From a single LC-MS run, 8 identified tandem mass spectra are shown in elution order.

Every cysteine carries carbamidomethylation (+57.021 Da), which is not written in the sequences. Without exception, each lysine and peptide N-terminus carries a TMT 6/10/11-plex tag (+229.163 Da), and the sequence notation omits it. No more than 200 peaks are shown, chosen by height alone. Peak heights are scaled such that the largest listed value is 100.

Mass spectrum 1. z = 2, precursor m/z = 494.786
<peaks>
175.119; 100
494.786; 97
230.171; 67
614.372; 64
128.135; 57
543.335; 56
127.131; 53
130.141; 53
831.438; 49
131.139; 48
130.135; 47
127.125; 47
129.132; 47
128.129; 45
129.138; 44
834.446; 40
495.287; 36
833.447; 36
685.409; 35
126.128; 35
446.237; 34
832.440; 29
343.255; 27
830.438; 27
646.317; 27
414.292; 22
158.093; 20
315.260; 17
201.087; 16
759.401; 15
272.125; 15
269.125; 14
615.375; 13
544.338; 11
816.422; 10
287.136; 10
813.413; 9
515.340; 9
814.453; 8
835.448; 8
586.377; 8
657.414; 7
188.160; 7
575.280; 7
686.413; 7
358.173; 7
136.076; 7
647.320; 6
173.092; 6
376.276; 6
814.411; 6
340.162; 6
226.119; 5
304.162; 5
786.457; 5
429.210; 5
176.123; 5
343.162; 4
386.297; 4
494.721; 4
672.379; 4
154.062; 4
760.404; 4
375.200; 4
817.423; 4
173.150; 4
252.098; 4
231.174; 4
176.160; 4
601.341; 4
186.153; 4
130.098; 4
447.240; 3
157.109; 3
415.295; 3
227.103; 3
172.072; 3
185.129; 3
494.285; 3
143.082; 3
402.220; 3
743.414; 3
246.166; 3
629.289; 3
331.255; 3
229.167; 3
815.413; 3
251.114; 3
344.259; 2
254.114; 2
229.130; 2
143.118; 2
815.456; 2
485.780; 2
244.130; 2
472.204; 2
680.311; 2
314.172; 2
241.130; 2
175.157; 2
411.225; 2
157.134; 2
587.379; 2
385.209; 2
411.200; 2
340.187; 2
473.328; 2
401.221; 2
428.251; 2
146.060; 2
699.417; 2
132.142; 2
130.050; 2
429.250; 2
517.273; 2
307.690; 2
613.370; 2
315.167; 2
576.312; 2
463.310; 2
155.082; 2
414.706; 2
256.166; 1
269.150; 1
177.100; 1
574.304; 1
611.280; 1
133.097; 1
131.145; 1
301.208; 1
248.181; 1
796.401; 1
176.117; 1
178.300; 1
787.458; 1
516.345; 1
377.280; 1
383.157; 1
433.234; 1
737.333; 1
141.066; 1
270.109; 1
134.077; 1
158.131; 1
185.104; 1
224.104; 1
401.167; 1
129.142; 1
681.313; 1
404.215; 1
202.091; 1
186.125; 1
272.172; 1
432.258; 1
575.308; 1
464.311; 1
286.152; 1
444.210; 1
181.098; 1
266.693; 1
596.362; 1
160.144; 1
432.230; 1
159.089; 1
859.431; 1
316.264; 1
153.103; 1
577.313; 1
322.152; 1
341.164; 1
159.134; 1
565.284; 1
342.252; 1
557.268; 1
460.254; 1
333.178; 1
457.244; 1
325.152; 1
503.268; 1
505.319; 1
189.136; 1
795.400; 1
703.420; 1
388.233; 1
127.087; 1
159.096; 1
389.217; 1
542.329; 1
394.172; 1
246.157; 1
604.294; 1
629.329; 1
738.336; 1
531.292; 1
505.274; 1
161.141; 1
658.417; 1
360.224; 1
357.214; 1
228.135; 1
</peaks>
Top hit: LAEAAER
ID confidence: high, 98%
Fragment matches: y1 +R 175.119, y2 +E 304.162, y3 +A 375.200, y4 +A 446.237, y5 +E 575.280, y6 +A 646.317, b1 +L 343.255, b2 +A 414.292, b3 +E 543.335, b4 +A 614.372, b5 +A 685.409, b6 +E 814.453, y1-H2O 157.109, y1-NH3 158.093, y2-H2O 286.152, y2-NH3 287.136, y3-NH3 358.173, y4-NH3 429.210, y5-H2O 557.268, y6-NH3 629.289, b4-H2O 596.362, a1 315.260, a2 386.297, a3 515.340, a4 586.377, a5 657.414, a6 786.457, prec-H2O 2+ 485.780, prec 2+ 494.786, int AA 143.082, int AE-CO 173.092, int AE 201.087, int AEA-H2O 254.114, int AEA 272.125, int AEAA 343.162, int EAAE 401.167, cleaved tag 230.171, tag reporter 126.128, tag reporter 127.125, tag reporter 127.131, tag reporter 128.129, tag reporter 128.135, tag reporter 129.132, tag reporter 129.138, tag reporter 129.142, tag reporter 130.135, tag reporter 130.141, tag reporter 131.139, tag reporter 131.145, tag reporter isotope 132.142, y1-NH3 isotope 159.096, y1 isotope 176.123, int AE isotope 202.091, cleaved tag isotope 231.174, a1 isotope 316.264, b1 isotope 344.259, b2 isotope 415.295, y4 isotope 447.240, prec 2+ isotope 495.287, a3 isotope 516.345, b3 isotope 544.338, a4 isotope 587.379, b4 isotope 615.375, y6 isotope 647.320, a5 isotope 658.417, b5 isotope 686.413, a6 isotope 787.458, b6 isotope 815.456

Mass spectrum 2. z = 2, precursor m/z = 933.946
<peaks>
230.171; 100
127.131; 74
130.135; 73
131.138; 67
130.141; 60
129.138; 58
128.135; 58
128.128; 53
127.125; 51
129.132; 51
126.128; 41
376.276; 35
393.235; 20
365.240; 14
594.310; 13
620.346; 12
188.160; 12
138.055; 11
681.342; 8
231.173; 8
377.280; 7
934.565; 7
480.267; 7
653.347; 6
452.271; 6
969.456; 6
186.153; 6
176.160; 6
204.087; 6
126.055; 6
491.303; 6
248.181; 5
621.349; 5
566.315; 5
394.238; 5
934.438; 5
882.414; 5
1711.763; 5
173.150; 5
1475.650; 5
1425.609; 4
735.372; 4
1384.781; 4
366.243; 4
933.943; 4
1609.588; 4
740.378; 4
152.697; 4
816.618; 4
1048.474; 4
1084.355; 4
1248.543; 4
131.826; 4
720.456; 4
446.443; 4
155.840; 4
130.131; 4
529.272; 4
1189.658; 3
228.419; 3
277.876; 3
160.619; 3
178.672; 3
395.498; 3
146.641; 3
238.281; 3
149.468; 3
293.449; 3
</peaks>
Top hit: YSNSSGGSYDEDK
ID confidence: high, 99%
Fragment matches: y1 +K 376.276, y2 +D 491.303, y3 +E 620.346, y4 +D 735.372, b1 +Y 393.235, b2 +S 480.267, b3 +N 594.310, b4 +S 681.342, b7 +SGG 882.414, b8 +S 969.456, a1 365.240, a2 452.271, a3 566.315, a4 653.347, prec 2+ 933.943, cleaved tag 230.171, tag reporter 126.128, tag reporter 127.125, tag reporter 127.131, tag reporter 128.128, tag reporter 128.135, tag reporter 129.132, tag reporter 129.138, tag reporter 130.131, tag reporter 130.135, tag reporter 130.141, tag reporter 131.138, cleaved tag isotope 231.173, a1 isotope 366.243, y1 isotope 377.280, b1 isotope 394.238, y3 isotope 621.349, prec 2+ isotope 934.438

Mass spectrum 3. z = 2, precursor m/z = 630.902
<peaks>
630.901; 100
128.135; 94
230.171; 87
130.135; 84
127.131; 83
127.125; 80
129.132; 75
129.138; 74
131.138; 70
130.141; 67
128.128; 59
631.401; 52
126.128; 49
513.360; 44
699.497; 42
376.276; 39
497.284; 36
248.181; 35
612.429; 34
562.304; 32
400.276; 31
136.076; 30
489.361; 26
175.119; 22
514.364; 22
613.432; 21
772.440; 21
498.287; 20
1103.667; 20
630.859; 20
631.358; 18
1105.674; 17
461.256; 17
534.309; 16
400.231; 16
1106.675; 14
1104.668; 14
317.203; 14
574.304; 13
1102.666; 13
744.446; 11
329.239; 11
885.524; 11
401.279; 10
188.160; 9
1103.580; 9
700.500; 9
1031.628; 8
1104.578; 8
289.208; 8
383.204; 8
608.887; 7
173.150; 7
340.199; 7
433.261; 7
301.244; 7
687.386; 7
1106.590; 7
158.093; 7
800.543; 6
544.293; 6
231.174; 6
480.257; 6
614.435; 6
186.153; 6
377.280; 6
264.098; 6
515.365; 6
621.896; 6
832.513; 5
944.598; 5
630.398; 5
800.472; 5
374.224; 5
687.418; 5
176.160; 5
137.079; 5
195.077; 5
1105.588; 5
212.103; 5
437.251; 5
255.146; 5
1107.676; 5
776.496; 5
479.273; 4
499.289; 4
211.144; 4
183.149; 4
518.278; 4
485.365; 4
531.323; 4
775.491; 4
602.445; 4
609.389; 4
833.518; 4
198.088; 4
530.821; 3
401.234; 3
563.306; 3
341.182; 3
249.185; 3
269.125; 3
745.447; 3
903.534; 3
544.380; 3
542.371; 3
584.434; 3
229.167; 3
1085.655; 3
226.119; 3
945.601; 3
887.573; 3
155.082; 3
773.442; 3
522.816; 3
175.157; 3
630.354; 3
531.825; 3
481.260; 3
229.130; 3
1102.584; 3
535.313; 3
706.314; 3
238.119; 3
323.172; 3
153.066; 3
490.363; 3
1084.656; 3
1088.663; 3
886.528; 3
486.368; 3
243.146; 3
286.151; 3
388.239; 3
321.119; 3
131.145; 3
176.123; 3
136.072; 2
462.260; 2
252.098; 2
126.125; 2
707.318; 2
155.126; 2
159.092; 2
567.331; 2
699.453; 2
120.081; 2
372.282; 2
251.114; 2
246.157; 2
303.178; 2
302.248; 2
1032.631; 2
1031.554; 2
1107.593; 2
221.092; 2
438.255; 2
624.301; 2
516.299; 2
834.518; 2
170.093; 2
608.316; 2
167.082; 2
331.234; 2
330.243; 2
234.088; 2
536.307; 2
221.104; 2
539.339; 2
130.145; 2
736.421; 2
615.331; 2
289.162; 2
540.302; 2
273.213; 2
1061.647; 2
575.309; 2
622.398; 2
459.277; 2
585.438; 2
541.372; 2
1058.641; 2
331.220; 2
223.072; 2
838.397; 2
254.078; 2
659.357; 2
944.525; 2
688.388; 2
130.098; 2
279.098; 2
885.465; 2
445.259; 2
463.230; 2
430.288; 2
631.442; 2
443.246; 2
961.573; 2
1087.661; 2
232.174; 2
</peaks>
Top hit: SGSTPILK
ID confidence: high, 99%
Fragment matches: y1 +K 376.276, y2 +L 489.361, y3 +I 602.445, y4 +P 699.497, y5 +T 800.543, y6 +S 887.573, y7 +G 944.598, b1 +S 317.203, b2 +G 374.224, b3 +S 461.256, b4 +T 562.304, b5 +P 659.357, b6 +I 772.440, b7 +L 885.524, y3-H2O 584.434, b3-H2O 443.246, b4-H2O 544.293, a1 289.208, a3 433.261, a4 534.309, a5 631.358, a6 744.446, prec-H2O 2+ 621.896, prec 2+ 630.901, cleaved tag 230.171, tag reporter 126.125, tag reporter 126.128, tag reporter 127.125, tag reporter 127.131, tag reporter 128.128, tag reporter 128.135, tag reporter 129.132, tag reporter 129.138, tag reporter 130.135, tag reporter 130.141, tag reporter 130.145, tag reporter 131.138, tag reporter 131.145, cleaved tag isotope 231.174, y1 isotope 377.280, b3 isotope 462.260, y2 isotope 490.363, a4 isotope 535.313, b4 isotope 563.306, y3-H2O isotope 585.438, prec-H2O 2+ isotope 622.398, prec 2+ isotope 631.401, y4 isotope 700.500, a6 isotope 745.447, b6 isotope 773.442, b7 isotope 886.528, y7 isotope 945.601
Probable co-eluting peptide: SAADLISQAR [z=2] - y1 175.119, y2 246.157, b2 388.239, b3 459.277, b4 574.304, b5 687.386, y6 687.418, b6 800.472

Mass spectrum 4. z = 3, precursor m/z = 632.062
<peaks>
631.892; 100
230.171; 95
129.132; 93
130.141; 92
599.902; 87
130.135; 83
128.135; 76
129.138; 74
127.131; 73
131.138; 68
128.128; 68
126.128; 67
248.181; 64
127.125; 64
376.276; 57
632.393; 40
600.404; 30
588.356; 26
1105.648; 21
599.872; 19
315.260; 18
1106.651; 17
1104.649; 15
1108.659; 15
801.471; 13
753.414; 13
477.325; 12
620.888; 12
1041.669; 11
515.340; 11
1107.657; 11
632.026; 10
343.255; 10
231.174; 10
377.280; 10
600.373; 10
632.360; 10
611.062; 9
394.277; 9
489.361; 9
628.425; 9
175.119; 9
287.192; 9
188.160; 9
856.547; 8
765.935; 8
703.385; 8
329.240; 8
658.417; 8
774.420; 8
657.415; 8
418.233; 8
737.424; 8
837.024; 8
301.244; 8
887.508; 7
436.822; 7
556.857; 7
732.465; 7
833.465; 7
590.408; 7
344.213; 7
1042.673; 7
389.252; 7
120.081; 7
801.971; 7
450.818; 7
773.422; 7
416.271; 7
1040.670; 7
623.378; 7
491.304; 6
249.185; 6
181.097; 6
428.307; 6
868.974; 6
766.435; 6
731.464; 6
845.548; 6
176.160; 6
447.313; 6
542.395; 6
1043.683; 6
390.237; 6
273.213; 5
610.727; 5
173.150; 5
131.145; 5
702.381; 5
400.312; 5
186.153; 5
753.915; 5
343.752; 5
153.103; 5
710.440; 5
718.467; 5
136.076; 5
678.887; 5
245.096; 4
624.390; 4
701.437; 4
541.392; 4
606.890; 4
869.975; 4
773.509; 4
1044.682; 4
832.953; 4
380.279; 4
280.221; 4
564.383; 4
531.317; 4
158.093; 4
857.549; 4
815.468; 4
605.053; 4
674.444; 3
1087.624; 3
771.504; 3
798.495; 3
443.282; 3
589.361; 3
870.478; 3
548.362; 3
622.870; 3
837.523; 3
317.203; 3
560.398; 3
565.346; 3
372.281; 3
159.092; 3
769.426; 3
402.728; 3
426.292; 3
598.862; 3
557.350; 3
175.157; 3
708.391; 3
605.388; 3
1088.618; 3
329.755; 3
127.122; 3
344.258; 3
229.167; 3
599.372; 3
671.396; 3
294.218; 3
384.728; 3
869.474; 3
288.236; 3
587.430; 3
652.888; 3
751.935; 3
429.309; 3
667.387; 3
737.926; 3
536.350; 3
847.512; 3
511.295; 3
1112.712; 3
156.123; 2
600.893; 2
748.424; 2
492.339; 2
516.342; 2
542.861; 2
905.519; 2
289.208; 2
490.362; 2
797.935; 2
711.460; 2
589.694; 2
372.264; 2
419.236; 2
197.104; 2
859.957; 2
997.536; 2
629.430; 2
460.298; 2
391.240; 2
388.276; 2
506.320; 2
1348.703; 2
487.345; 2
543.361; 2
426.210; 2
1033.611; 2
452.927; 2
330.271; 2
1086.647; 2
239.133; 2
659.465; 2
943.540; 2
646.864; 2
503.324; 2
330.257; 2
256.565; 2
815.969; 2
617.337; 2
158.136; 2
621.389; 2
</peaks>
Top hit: KVTLM[+15.9949]EQLTK
ID confidence: fairly high, 85%
Competing matches: anything else [very low, 15%]
Fragment matches: y1 +K 376.276, y2 +T 477.325, y3 +L 590.408, y4 +Q 718.467, y5 +E 847.512, b1 +K 587.430, b1 2+ 294.218, b2 2+ +V 343.752, b3 2+ +T 394.277, b4 2+ +L 450.818, b7 2+ +M[+15.9949]EQ 652.888, y2-NH3 460.298, y3-NH3 2+ 287.192, y4-NH3 701.437, b6-CH4SO 1112.712, prec-CH4SO 3+ 610.727, cleaved tag 230.171, tag reporter 126.128, tag reporter 127.122, tag reporter 127.125, tag reporter 127.131, tag reporter 128.128, tag reporter 128.135, tag reporter 129.132, tag reporter 129.138, tag reporter 130.135, tag reporter 130.141, tag reporter 131.138, tag reporter 131.145, cleaved tag isotope 231.174, y1 isotope 377.280, prec-CH4SO 3+ isotope 611.062
Probable co-eluting peptide: GMLGNAIK [z=2] - b2 418.233, y2 489.361, b3 531.317, y3 560.398, y4 674.444, b5 702.381, y5 731.464, b6 773.422

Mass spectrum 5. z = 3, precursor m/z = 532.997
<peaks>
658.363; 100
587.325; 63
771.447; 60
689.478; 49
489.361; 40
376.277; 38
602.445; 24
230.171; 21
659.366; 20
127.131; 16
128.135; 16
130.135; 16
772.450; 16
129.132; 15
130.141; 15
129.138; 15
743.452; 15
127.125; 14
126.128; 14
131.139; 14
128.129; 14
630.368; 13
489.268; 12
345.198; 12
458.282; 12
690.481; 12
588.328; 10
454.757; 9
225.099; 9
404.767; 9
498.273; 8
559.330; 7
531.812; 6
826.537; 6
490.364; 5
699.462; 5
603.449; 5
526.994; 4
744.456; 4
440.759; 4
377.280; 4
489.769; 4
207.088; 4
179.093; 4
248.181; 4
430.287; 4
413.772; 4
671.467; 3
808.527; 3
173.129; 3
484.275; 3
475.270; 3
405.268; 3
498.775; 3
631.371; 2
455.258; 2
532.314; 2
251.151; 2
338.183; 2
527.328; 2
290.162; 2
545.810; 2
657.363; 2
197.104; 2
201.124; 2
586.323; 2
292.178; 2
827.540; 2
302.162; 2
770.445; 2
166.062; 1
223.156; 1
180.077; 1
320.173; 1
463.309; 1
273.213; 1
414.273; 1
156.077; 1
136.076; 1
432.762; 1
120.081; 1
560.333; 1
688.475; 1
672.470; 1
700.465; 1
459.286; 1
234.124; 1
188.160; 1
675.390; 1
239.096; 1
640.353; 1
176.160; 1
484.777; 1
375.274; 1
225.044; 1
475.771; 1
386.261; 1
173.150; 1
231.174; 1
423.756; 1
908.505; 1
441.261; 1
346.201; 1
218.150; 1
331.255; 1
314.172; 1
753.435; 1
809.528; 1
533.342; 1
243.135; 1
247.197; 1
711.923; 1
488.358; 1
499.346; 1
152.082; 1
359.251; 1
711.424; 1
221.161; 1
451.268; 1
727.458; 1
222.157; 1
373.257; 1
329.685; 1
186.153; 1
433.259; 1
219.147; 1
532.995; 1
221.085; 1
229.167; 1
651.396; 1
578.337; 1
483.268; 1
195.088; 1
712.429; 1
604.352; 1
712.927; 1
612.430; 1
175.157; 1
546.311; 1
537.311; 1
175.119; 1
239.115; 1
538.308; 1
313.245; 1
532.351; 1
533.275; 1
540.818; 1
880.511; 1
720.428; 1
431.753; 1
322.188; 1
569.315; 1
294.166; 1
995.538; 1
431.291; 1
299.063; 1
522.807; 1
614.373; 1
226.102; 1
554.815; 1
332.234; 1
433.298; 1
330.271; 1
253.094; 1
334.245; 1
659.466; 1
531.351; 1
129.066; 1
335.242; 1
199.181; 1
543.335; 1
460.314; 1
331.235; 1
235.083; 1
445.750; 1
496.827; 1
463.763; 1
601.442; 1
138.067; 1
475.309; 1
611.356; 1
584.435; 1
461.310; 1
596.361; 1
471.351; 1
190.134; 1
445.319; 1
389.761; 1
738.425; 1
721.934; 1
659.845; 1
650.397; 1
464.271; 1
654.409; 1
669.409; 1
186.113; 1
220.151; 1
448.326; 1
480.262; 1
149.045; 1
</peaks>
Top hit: DLEALHSLLK
ID confidence: high, 99%
Fragment matches: y1 +K 376.277, y2 +L 489.361, y3 +L 602.445, y4 +S 689.478, y5 +H 826.537, y5 2+ 413.772, b1 +D 345.198, b2 +L 458.282, b3 +E 587.325, b4 +A 658.363, b5 +L 771.447, b6 +H 908.505, b6 2+ 454.757, b7 +S 995.538, b7 2+ 498.273, b8 2+ +L 554.815, b9 2+ +L 611.356, y1-NH3 359.251, y2-H2O 471.351, y3-H2O 584.435, y4-H2O 671.467, y5-H2O 808.527, y5-H2O 2+ 404.767, y6-H2O 2+ 461.310, y7-H2O 2+ 496.827, b3-H2O 569.315, b4-H2O 640.353, b5-H2O 753.435, b6-H2O 2+ 445.750, b7-H2O 2+ 489.268, b8-H2O 2+ 545.810, a2 430.287, a3 559.330, a4 630.368, a5 743.452, a6 880.511, prec-H2O 3+ 526.994, prec 3+ 532.995, int SL-CO 173.129, int HS-CO 197.104, int SL 201.124, int HS-H2O 207.088, int LH-CO 223.156, int HS 225.099, int LE 243.135, int LH 251.151, int LEA 314.172, int LHS-H2O 320.173, int ALH 322.188, int LHS 338.183, int LHSL 451.268, cleaved tag 230.171, tag reporter 126.128, tag reporter 127.125, tag reporter 127.131, tag reporter 128.129, tag reporter 128.135, tag reporter 129.132, tag reporter 129.138, tag reporter 130.135, tag reporter 130.141, tag reporter 131.139, int HS isotope 226.102, cleaved tag isotope 231.174, b1 isotope 346.201, y1 isotope 377.280, y5-H2O 2+ isotope 405.268, y5 2+ isotope 414.273, a2 isotope 431.291, b6 2+ isotope 455.258, b2 isotope 459.286, b7-H2O 2+ isotope 489.769, y2 isotope 490.364, b7 2+ isotope 498.775, prec-H2O 3+ isotope 527.328, b8-H2O 2+ isotope 546.311, a3 isotope 560.333, b3 isotope 588.328, y3 isotope 603.449, a4 isotope 631.371, b4 isotope 659.366, y4-H2O isotope 672.470, y4 isotope 690.481, a5 isotope 744.456, b5 isotope 772.450, y5-H2O isotope 809.528, y5 isotope 827.540

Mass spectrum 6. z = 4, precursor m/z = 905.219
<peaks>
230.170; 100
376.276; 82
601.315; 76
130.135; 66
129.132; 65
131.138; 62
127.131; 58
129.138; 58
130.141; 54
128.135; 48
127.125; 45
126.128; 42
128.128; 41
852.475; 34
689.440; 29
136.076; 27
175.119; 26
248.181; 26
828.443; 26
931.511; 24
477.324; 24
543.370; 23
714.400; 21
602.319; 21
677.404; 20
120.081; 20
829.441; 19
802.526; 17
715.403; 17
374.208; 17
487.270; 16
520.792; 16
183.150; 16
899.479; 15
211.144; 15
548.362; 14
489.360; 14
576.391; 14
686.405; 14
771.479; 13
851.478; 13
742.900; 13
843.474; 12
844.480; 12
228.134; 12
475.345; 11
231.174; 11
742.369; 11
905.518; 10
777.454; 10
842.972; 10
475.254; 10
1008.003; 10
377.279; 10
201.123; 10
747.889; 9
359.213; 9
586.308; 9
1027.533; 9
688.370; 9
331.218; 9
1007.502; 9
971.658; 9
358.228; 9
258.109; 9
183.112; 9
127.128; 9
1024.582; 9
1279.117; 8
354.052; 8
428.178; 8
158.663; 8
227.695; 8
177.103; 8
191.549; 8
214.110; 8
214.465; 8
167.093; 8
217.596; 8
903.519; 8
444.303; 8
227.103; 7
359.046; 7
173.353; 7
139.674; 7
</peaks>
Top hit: EGANINAQSQNGFTPLYMAAQENHIDVVK
ID confidence: fairly high, 90%
Fragment matches: y1 +K 376.276, y2 +V 475.345, y4 +DV 689.440, y5 +I 802.526, b1 +E 359.213, b3 +GA 487.270, b4 +N 601.315, b5 +I 714.400, b6 +N 828.443, b7 +A 899.479, b8 +Q 1027.533, a1 331.218, a5 686.405, int PLY 374.208, int TPLY 475.254, Imm-F 120.081, Imm-Y 136.076, cleaved tag 230.170, tag reporter 126.128, tag reporter 127.125, tag reporter 127.128, tag reporter 127.131, tag reporter 128.128, tag reporter 128.135, tag reporter 129.132, tag reporter 129.138, tag reporter 130.135, tag reporter 130.141, tag reporter 131.138, cleaved tag isotope 231.174, y1 isotope 377.279, b4 isotope 602.319, b5 isotope 715.403, b6 isotope 829.441
Probable co-eluting peptide: TLVLDCHYPEDEIGHEDEAESDIFSIK [z=4] - b2 444.303, y2 489.360, b3 543.370, y3 576.391, b5 771.479, b6 931.511

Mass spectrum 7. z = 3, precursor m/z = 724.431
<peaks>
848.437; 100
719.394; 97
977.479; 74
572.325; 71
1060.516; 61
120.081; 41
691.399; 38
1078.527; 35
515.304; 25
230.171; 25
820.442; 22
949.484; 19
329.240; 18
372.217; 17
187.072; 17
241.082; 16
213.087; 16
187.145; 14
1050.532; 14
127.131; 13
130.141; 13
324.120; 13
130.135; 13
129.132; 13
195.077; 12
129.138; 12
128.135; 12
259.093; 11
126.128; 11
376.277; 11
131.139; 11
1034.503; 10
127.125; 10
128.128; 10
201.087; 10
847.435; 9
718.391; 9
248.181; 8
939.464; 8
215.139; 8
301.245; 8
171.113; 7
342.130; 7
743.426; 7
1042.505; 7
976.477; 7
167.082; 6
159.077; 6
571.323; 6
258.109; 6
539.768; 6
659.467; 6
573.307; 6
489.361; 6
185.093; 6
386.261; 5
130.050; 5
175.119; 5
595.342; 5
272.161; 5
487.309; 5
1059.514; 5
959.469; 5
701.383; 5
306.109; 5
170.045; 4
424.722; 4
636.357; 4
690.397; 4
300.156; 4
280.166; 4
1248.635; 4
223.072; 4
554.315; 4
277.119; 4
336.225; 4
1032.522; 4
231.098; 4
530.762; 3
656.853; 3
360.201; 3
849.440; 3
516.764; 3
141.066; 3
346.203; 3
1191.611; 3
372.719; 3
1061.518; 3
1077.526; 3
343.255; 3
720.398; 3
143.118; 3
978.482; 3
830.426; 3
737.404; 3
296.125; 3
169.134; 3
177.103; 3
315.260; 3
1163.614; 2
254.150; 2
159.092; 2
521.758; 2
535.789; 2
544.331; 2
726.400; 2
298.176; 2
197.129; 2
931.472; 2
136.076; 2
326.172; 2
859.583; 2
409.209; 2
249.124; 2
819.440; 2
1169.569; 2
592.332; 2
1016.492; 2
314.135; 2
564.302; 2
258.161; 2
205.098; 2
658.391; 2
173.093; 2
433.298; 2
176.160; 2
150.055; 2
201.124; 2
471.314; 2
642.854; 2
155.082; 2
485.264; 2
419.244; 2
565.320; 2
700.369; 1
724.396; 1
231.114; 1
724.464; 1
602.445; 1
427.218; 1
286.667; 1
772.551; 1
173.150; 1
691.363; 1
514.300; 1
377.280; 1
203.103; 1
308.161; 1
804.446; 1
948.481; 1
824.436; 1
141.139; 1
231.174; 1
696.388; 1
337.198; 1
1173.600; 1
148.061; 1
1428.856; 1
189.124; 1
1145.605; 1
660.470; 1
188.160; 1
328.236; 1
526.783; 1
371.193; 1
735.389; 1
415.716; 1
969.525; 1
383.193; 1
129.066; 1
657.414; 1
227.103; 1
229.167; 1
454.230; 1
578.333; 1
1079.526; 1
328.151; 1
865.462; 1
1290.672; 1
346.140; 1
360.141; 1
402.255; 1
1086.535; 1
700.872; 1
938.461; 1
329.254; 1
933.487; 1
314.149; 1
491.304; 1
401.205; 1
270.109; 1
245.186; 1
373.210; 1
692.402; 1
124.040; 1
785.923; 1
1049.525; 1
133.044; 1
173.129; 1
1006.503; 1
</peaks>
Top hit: ERLDPETLESLGLIK
ID confidence: fairly high, 90%
Fragment matches: y1 +K 376.277, y2 +I 489.361, y2 2+ 245.186, y3 +L 602.445, y4 +G 659.467, y5 +L 772.551, y6 +S 859.583, y11 1428.856, b2 2+ +ER 258.161, b4 +LD 743.426, b4 2+ 372.217, b6 +PE 969.525, b6 2+ 485.264, b7 2+ +T 535.789, b8 2+ +L 592.332, b9 2+ +E 656.853, b10 2+ +S 700.369, b4-NH3 726.400, b7-H2O 2+ 526.783, b10-H2O 2+ 691.363, cleaved tag 230.171, tag reporter 126.128, tag reporter 127.125, tag reporter 127.131, tag reporter 128.128, tag reporter 128.135, tag reporter 129.132, tag reporter 129.138, tag reporter 130.135, tag reporter 130.141, tag reporter 131.139, cleaved tag isotope 231.174, b4 2+ isotope 372.719, y1 isotope 377.280, y4 isotope 660.470, b10 2+ isotope 700.872

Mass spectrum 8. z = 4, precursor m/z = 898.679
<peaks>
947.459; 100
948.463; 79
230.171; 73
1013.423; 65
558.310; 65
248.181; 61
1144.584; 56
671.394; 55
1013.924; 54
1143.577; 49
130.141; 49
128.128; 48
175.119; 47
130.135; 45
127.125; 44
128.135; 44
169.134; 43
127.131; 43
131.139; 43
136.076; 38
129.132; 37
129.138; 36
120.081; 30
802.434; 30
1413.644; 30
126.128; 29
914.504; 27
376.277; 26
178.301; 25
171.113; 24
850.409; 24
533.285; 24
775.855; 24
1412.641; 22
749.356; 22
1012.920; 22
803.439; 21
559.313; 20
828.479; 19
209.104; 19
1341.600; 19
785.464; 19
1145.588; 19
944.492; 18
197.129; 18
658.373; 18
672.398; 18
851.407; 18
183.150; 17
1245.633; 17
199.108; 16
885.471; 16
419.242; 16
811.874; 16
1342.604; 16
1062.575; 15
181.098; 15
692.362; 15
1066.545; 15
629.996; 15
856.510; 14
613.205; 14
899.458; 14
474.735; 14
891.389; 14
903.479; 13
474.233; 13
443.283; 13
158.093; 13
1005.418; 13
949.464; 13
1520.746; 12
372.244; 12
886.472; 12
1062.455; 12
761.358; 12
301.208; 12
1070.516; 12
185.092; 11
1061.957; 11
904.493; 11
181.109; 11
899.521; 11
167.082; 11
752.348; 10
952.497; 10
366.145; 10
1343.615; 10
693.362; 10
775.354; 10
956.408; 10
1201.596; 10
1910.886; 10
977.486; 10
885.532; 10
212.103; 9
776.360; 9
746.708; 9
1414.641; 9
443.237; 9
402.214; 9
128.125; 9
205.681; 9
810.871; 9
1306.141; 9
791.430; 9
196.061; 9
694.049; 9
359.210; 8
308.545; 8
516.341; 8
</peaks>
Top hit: AAADLMTYCDAHACEDPLITPVPTSENPFR
ID confidence: high, 99%
Fragment matches: y1 +R 175.119, y3 +PF 419.242, y4 +N 533.285, y6 +SE 749.356, y7 +T 850.409, y8 +P 947.459, y8 2+ 474.233, y10 +PV 1143.577, b1 +A 301.208, b2 +A 372.244, b3 +A 443.283, b4 +D 558.310, b5 +L 671.394, b6 +M 802.434, b7 +T 903.479, b8 +Y 1066.545, b10 +CD 1341.600, b11 +A 1412.641, b12 2+ +H 775.354, b13 2+ +A 810.871, b16 2+ +CED 1012.920, y1-NH3 158.093, y3-NH3 402.214, b7-H2O 885.471, int PV-CO 169.134, int TP-CO 171.113, int TP-H2O 181.098, int AH-CO 181.109, int PV 197.129, int TP 199.108, int AH 209.104, int NP 212.103, Imm-F 120.081, Imm-Y 136.076, cleaved tag 230.171, tag reporter 126.128, tag reporter 127.125, tag reporter 127.131, tag reporter 128.125, tag reporter 128.128, tag reporter 128.135, tag reporter 129.132, tag reporter 129.138, tag reporter 130.135, tag reporter 130.141, tag reporter 131.139, y8 2+ isotope 474.735, b4 isotope 559.313, b5 isotope 672.398, b6 isotope 803.439, y7 isotope 851.407, b7-H2O isotope 886.472, y8 isotope 948.463, y8 2nd isotope 949.464, y10 isotope 1144.584, y10 2nd isotope 1145.588, b10 isotope 1342.604, b10 2nd isotope 1343.615, b11 isotope 1413.644, b11 2nd isotope 1414.641

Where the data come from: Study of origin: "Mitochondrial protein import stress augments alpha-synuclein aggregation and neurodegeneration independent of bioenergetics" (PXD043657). Material from Mus musculus was analysed. The protease here was trypsin. These spectra were measured on Orbitrap Fusion Lumos.